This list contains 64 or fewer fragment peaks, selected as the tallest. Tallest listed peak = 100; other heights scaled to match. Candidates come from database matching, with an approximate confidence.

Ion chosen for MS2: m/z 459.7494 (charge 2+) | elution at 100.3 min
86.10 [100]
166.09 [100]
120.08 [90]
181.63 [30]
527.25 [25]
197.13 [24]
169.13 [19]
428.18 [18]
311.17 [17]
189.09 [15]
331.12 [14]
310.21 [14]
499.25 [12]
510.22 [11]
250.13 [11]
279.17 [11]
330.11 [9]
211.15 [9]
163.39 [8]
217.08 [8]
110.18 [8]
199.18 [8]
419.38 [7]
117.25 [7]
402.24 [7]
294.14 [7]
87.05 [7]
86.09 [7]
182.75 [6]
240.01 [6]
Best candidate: SENPVILF (99%)
PTMs: none; Molecular formula: C43H67N9O13; Calculated mass: 917.4858 Da; Backbone bonds with an ion: 6 of 7; Observed mass: 917.484 Da; Cleavage: one end was not made by the enzyme; Order not shown by the fragments: S1-E2
Peak labels:
- y1, 166.09
- y2, 279.17
- b2, 217.08
- b3, 331.12
- b4, 428.18
- b5, 527.25
- b5-17, 510.22
- a2, 189.09
- a5, 499.25
- PV-28 internal, 169.13
- PV internal, 197.13
- PVI internal, 310.21
- NPV internal, 311.17
- imm(L/I), 86.10
- imm(N), 87.05
- imm(F), 120.08

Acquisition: Sample organism: Arabidopsis thaliana. The sample: genotype: DCS1 overexpression (YFP tag); treatment: immunoprecipitation bait DCS1 (YFP tag). Enzyme: trypsin. MS/MS on Orbitrap Fusion, fragmentation by HCD.